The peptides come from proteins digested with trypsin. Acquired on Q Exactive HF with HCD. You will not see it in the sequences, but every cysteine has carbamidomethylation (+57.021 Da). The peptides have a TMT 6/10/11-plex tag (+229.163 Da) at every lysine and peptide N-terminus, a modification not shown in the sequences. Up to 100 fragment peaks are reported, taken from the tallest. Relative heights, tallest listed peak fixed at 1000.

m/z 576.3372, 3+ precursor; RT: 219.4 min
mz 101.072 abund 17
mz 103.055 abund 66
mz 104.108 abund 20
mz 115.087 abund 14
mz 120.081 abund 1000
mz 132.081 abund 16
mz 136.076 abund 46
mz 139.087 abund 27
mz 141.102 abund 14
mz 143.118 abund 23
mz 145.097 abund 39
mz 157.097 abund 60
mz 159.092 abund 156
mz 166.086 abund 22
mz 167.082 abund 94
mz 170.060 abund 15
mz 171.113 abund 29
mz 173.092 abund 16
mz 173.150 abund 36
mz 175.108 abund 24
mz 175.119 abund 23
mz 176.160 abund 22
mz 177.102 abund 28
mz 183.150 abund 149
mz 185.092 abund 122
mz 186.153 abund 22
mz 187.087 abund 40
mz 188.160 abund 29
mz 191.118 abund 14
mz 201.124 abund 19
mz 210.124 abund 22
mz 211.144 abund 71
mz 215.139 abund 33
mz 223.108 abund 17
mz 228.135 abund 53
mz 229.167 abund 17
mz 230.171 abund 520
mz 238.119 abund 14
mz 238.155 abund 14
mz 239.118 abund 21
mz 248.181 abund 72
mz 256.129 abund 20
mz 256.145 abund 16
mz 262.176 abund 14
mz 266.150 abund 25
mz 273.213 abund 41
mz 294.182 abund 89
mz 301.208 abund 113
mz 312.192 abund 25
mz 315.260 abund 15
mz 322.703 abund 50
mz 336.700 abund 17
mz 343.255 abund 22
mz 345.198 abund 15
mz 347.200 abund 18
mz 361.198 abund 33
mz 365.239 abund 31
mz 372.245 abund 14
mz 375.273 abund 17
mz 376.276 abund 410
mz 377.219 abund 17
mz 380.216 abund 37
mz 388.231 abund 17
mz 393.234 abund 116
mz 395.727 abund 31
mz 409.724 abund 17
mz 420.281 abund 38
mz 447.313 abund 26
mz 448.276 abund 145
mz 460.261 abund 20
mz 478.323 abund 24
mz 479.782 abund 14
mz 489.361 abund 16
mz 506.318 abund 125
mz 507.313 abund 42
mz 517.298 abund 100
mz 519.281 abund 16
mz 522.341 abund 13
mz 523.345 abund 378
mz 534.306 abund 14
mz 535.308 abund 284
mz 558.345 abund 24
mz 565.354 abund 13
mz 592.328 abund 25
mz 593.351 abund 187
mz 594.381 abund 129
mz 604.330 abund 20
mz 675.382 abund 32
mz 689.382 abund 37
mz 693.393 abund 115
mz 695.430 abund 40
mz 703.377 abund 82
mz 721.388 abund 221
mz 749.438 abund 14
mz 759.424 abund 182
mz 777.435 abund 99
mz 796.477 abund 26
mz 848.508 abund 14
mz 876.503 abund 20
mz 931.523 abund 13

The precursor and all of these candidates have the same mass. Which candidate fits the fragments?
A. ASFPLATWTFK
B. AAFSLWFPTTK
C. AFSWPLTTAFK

Choice C, AFSWPLTTAFK. The b and y ions that match come to 5 for A, 3 for B and 11 for C.

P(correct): 99%
Annotated peaks:
ion	m/z
y1	376.276
y2	523.345
y2^2+	262.176
y3	594.381
y4	695.430
y5	796.477
b1	301.208
b2	448.276
b3	535.308
b4	721.388
b6	931.523
y2-17	506.318
b3-18	517.298
b4-18	703.377
a1	273.213
a2	420.281
a3	507.313
a4	693.393
internal TA-28	145.097
internal TA	173.092
internal PL-28	183.150
internal PL	211.144
internal LT	215.139
internal PLT-18	294.182
internal PLT	312.192
F immonium	120.081
W immonium	159.092
intact tag	230.171